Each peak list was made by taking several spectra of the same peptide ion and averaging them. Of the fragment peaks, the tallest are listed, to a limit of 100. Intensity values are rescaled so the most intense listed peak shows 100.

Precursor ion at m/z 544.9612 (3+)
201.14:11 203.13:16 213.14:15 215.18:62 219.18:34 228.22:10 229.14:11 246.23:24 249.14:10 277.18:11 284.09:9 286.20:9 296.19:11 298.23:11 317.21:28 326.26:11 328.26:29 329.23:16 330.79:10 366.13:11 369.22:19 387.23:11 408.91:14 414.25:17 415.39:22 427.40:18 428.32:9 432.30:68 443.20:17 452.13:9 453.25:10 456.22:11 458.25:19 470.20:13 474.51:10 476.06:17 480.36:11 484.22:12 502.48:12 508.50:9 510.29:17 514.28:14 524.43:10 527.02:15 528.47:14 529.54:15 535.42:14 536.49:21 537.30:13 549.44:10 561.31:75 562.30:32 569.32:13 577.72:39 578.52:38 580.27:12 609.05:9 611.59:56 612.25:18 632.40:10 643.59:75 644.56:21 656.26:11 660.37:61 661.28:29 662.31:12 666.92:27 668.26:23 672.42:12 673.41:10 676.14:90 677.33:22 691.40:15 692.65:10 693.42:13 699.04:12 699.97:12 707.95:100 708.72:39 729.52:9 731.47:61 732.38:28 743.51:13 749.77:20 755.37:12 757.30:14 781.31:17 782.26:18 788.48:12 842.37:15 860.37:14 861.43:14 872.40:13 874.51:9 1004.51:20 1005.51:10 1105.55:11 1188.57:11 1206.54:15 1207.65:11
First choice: TLLVTTGSEAVEN[Deamidated]AVK, probability 99%
Mods: deamidation on N13
Monoisotopic mass: 1631.8618 Da
Intensity explained: 32%
Bonds covered: 13 of 15
Fragment matches: y5 (561.31), y4 (432.30), b2 (215.18), y7 (731.47), y6 (660.37), y5 isotope (562.30), b3 (328.26), y6 isotope (661.28), y7 isotope (732.38), y3 (317.21), y2 (246.23), y10 (1004.51), b4 (427.40), y4-H2O (414.25), y12 (1206.54), y8 (860.37), y12 isotope (1207.65), b8^2 (387.23), y2-NH3 (229.14), y11 (1105.55), y10 isotope (1005.51), y9^2 (474.51), y2-H2O (228.22)

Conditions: Sample: Escherichia coli. Fragmentation technique: HCD. MS2 resolution: low (0.5 m/z tolerance).